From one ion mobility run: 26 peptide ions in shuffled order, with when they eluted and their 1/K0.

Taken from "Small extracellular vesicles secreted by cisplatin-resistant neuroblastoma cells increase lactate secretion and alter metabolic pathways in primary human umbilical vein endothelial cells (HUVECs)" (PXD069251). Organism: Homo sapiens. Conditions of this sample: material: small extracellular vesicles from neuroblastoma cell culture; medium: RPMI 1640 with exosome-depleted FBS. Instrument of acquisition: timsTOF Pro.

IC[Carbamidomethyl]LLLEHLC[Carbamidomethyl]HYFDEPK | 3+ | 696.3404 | 43.1 min | 0.942
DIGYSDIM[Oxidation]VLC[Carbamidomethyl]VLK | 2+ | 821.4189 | 49.4 min | 1.076
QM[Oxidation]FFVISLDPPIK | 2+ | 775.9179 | 51.0 min | 1.031
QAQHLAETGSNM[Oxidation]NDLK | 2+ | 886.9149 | 10.9 min | 1.076
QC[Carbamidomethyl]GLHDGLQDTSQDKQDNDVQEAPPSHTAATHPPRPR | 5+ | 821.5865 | 14.6 min | 1.028
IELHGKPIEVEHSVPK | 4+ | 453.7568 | 17.8 min | 0.783
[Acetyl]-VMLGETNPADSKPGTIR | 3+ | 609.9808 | 25.0 min | 0.879
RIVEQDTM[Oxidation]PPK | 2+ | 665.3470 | 10.2 min | 0.954
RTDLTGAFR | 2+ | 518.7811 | 17.0 min | 0.852
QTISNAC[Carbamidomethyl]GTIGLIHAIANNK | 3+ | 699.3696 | 36.0 min | 0.988
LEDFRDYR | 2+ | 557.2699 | 18.0 min | 0.860
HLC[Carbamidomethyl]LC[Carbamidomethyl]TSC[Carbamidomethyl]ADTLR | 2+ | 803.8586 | 21.8 min | 1.069
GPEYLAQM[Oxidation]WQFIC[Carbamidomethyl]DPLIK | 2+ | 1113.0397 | 54.2 min | 1.224
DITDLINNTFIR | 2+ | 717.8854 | 52.0 min | 0.993
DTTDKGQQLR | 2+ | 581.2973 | 9.0 min | 0.909
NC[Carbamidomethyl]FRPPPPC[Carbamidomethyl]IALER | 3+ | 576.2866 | 27.7 min | 0.777
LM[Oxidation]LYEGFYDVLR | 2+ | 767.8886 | 49.3 min | 1.028
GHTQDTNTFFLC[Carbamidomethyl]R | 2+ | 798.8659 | 25.3 min | 1.024
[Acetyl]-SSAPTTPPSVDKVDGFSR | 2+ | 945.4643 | 29.1 min | 1.110
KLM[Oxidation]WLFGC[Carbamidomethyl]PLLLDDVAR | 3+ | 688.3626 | 53.8 min | 0.864
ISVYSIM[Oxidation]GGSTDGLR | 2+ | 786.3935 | 31.2 min | 1.051
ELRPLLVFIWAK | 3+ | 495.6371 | 52.1 min | 0.806
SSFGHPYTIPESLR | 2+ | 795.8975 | 28.2 min | 1.033
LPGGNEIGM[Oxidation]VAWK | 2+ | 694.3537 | 32.3 min | 0.965
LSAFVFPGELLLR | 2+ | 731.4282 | 57.2 min | 1.010
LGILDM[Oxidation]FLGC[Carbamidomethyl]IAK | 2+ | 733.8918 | 56.6 min | 0.995